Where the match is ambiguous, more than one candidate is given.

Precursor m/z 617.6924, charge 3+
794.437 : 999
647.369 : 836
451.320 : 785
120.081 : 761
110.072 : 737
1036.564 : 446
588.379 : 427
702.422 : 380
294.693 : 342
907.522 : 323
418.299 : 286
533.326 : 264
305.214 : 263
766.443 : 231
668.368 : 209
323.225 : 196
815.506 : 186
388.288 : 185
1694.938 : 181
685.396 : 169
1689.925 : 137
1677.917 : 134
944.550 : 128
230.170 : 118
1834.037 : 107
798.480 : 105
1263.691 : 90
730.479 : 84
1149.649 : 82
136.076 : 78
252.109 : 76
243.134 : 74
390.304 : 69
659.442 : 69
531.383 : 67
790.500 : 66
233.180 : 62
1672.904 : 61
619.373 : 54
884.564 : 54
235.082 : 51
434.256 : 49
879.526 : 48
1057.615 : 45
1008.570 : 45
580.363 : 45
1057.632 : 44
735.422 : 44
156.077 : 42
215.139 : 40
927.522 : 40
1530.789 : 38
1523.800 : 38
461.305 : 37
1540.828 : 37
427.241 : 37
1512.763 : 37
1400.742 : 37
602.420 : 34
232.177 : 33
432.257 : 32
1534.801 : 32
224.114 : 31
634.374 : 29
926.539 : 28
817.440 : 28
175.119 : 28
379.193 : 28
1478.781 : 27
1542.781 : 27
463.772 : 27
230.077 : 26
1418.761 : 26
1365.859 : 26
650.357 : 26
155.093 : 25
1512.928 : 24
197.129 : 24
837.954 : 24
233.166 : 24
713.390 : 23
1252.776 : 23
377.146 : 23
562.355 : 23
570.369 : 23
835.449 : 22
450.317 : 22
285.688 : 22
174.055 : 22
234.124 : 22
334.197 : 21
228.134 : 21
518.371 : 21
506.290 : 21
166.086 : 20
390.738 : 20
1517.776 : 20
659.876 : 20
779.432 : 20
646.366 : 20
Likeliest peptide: [+304.2071]-LDNFLELNHK[+304.2071] (almost certain, 99%)
Mods: a TMTpro tag on the N-terminus and a TMTpro tag on K10
Elemental formula: C72[13C]14H137N17[15N]4O23
Calculated monoisotopic mass: 1850.0547 Da
Intensity explained: 73%
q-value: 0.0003
From protein: Ubiquitin-like domain-containing CTD phosphatase 1 (UBLCP1, A0A9F5J8Q8)
Species: Python bivittatus
Precursor neutral mass: 1850.055 Da
Assignments: Imm-H 110.072; Imm-F 120.081; LE-CO internal 215.139; NH-CO internal 224.114; LN internal 228.134; DN internal 230.077; LE internal 243.134; NH internal 252.109; y(2)²⁺ 294.693; cleaved tag 305.214; DNF internal 377.146; a(1) 390.304; b(1) 418.299; y(1) 451.320; y(5)-H2O²⁺ 463.772; b(2) 533.326; y(2)-H2O 570.369; y(2) 588.379; a(3) 619.373; b(3) 647.369; y(8)²⁺ 659.876; y(3)-NH3 685.396; y(3) 702.422; a(4) 766.443; b(4) 794.437; y(4)-NH3 798.480; y(4) 815.506; a(5) 879.526; b(5) 907.522; y(5)-H2O 926.539; y(5)-NH3 927.522; y(5) 944.550; a(6) 1008.570; b(6) 1036.564; y(6) 1057.632; b(7) 1149.649; b(8) 1263.691; b(9) 1400.742

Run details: The sample material stems from Python bivittatus. Sample details: material: heart ventricle tissue; mixed: pooled feeding timepoints (TMT multiplex). The proteins underwent trypsin digestion. The measurements were made on Q Exactive HF-X. Processing: isotope clusters collapsed and converted to charge 1; other peaks left as measured.